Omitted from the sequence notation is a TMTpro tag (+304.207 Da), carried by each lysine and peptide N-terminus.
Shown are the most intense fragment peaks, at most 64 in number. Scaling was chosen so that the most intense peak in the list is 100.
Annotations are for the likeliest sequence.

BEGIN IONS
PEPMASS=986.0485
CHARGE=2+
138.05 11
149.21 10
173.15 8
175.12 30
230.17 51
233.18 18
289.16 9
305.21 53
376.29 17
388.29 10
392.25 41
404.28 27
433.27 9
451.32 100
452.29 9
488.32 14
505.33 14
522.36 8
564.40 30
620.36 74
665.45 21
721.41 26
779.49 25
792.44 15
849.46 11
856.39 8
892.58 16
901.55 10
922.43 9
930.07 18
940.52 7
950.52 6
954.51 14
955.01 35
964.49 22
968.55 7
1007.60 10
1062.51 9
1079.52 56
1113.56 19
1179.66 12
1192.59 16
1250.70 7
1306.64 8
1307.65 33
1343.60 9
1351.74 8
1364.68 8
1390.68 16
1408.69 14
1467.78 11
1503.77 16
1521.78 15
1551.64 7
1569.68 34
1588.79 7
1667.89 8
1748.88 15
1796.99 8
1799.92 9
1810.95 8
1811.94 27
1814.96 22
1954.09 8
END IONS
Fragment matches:
y(1) 451.32
y(2) 564.40
y(3) 665.45
y(4) 779.49
y(5) 892.58
y(6) 1007.60
y(8) 1179.66
y(9) 1250.70
y(10) 1351.74
b(1) 392.25
b(2) 505.33
b(3) 620.36
b(4) 721.41
b(5) 792.44
b(6) 849.46
b(7) 964.49
b(8) 1079.52
b(9) 1192.59
b(10) 1306.64
b(11)-NH3 1390.68
intact tag 305.21
Rank 1: SLDTAGDDINTIK
Confidence in the match: firm
Formula: C72[13C]14H145N17[15N]4O30
Error: +0.4 ppm
Intensity explained: 48%
Bonds covered: 12 of 12
Source protein: Sorting nexin-13 (Snx13, Q6PHS6)
Location: 319-331
Organism: Mus musculus

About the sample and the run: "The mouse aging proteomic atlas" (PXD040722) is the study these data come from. Species of origin: Mus musculus. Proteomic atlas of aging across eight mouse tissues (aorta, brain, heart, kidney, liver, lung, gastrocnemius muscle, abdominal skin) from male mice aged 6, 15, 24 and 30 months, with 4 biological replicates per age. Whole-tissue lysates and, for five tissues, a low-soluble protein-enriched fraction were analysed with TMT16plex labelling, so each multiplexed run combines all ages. Proteolysis: trypsin. For these measurements the instrument was Orbitrap Fusion Lumos.